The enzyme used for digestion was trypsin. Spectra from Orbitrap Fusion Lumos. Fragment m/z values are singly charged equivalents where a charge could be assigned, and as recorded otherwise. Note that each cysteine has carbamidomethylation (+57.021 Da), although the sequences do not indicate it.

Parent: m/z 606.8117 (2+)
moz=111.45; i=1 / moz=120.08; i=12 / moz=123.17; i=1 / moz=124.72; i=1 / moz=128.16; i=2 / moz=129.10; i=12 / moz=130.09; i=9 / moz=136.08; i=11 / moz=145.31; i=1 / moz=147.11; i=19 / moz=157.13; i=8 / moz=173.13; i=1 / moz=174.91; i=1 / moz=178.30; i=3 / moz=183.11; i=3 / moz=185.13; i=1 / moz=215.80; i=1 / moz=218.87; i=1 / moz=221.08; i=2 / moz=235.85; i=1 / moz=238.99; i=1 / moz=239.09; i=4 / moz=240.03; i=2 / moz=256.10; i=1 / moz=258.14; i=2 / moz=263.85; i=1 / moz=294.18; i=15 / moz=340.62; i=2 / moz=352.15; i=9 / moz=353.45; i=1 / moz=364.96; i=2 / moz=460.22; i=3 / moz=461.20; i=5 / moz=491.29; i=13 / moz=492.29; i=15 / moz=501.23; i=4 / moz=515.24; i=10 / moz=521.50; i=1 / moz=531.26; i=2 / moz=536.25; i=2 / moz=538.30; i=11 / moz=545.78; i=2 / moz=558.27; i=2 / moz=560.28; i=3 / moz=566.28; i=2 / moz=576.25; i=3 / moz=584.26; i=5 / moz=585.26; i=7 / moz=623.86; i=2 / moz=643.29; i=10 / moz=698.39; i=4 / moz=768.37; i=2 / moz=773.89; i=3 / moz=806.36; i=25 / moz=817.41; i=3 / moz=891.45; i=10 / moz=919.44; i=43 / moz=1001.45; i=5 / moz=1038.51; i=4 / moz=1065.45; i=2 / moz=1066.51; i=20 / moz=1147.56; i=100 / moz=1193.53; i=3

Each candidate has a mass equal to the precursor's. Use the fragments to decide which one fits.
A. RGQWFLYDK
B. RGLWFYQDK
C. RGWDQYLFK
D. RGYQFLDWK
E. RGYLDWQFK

Option C, RGWDQYLFK. Matched b and y ions stand at 3 for A, 2 for B, 9 for C, 2 for D and 5 for E.

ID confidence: 99%
Assignments:
120.08 Imm-F
129.10 y1-18
130.09 y1-17
136.08 Imm-Y
147.11 y1
294.18 y2
460.22 b7^2
515.24 b4
643.29 b5
698.39 y5
806.36 b6
891.45 a7
919.44 b7
1038.51 y8-18
1066.51 b8